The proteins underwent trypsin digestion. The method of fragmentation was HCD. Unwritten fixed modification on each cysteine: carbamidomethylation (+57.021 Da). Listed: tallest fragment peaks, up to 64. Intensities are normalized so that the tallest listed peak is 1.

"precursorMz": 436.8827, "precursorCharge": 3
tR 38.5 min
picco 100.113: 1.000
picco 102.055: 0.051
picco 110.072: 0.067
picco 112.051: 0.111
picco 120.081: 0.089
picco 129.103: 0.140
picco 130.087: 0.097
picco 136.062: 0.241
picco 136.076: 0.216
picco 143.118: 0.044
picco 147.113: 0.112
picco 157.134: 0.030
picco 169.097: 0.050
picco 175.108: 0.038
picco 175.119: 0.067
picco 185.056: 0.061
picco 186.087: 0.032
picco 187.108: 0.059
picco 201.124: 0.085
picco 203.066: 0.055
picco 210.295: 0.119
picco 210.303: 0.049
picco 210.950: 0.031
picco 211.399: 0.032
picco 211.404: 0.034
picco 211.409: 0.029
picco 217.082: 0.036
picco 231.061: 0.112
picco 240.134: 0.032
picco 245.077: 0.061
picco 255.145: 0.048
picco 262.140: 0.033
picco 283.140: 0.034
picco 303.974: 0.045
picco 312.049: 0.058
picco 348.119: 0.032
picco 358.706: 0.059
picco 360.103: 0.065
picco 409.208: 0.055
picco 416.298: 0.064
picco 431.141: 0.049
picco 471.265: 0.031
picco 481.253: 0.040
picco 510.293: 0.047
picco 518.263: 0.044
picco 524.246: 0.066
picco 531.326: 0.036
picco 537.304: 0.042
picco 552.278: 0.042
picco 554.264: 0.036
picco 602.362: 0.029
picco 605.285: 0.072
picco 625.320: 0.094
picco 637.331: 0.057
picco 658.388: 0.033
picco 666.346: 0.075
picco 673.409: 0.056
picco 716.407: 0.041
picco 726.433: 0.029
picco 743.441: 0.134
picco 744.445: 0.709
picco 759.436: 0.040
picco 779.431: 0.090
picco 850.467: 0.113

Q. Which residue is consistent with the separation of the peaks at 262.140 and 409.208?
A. The residue mass of phenylalanine (F) is 147.068, which matches the gap of 147.068.

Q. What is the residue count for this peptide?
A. The peptide has 11 residues.

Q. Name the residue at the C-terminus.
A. Lysine, K.

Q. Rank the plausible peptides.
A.
* VDDEALEKFDK, 0.99

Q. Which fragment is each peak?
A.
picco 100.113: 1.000 [none]
picco 102.055: 0.051 [imm E]
picco 110.072: 0.067 [none]
picco 112.051: 0.111 [none]
picco 120.081: 0.089 [imm F]
picco 129.103: 0.140 [y1-H2O]
picco 130.087: 0.097 [y1-NH3]
picco 136.062: 0.241 [none]
picco 136.076: 0.216 [none]
picco 143.118: 0.044 [none]
picco 147.113: 0.112 [y1]
picco 157.134: 0.030 [none]
picco 169.097: 0.050 [none]
picco 175.108: 0.038 [none]
picco 175.119: 0.067 [none]
picco 185.056: 0.061 [none]
picco 186.087: 0.032 [none]
picco 187.108: 0.059 [a2]
picco 201.124: 0.085 [none]
picco 203.066: 0.055 [none]
picco 210.295: 0.119 [none]
picco 210.303: 0.049 [none]
picco 210.950: 0.031 [none]
picco 211.399: 0.032 [none]
picco 211.404: 0.034 [none]
picco 211.409: 0.029 [none]
picco 217.082: 0.036 [none]
picco 231.061: 0.112 [none]
picco 240.134: 0.032 [none]
picco 245.077: 0.061 [none]
picco 255.145: 0.048 [none]
picco 262.140: 0.033 [y2]
picco 283.140: 0.034 [none]
picco 303.974: 0.045 [none]
picco 312.049: 0.058 [none]
picco 348.119: 0.032 [none]
picco 358.706: 0.059 [none]
picco 360.103: 0.065 [none]
picco 409.208: 0.055 [y3]
picco 416.298: 0.064 [none]
picco 431.141: 0.049 [none]
picco 471.265: 0.031 [none]
picco 481.253: 0.040 [y8-H2O++]
picco 510.293: 0.047 [none]
picco 518.263: 0.044 [none]
picco 524.246: 0.066 [none]
picco 531.326: 0.036 [none]
picco 537.304: 0.042 [y4]
picco 552.278: 0.042 [none]
picco 554.264: 0.036 [none]
picco 602.362: 0.029 [none]
picco 605.285: 0.072 [y10++]
picco 625.320: 0.094 [none]
picco 637.331: 0.057 [none]
picco 658.388: 0.033 [none]
picco 666.346: 0.075 [y5]
picco 673.409: 0.056 [none]
picco 716.407: 0.041 [none]
picco 726.433: 0.029 [none]
picco 743.441: 0.134 [none]
picco 744.445: 0.709 [none]
picco 759.436: 0.040 [none]
picco 779.431: 0.090 [y6]
picco 850.467: 0.113 [y7]

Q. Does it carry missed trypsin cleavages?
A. 1 missed, following K8.

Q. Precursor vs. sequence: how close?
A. Calculation gives m/z 436.8821, hence an error of +1.3 ppm.

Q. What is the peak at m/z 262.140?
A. The peak at m/z 262.140 belongs to y2, i.e. the last 2 residues (DK), charge 1+.

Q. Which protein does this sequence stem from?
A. Beta-lactoglobulin (LGB, P02754, Bos taurus), residues 144 to 154.